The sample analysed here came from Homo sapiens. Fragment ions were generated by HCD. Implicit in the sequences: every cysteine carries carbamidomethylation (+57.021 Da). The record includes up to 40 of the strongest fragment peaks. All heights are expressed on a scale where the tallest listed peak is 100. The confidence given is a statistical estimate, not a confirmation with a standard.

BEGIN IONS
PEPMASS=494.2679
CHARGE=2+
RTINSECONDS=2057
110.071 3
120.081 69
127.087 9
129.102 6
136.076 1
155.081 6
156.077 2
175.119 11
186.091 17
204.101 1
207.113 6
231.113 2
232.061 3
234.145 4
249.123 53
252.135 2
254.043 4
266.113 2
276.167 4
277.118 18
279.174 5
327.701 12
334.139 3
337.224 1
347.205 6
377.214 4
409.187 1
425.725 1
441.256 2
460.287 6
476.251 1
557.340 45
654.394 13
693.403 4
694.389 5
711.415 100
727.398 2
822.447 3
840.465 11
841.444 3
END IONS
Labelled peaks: imm. F at 120.081, int(GP-CO) at 127.087, int(GP) at 155.081, y1 at 175.119, a2 at 249.123, int(GPP) at 252.135, y2 at 276.167, b2 at 277.118, y5++ at 279.174, y6++ at 327.701, b3 at 334.139, y3 at 347.205, y4 at 460.287, y5 at 557.340, y6 at 654.394, y7-H2O at 693.403, y7-NH3 at 694.389, y7 at 711.415, y8-H2O at 822.447, y8 at 840.465
Top candidate: FEGPPLATR (secure, 99%)
Mods: none
Elemental formula: C45H70N12O13
Precursor mass error: +2.7 ppm
From protein: ADP-ribosylation factor-binding protein GGA1 (GGA1, Q9UJY5)
Position in protein: 41-49
Neutral mass: 986.521 Da
Order not fixed by the main ion series: none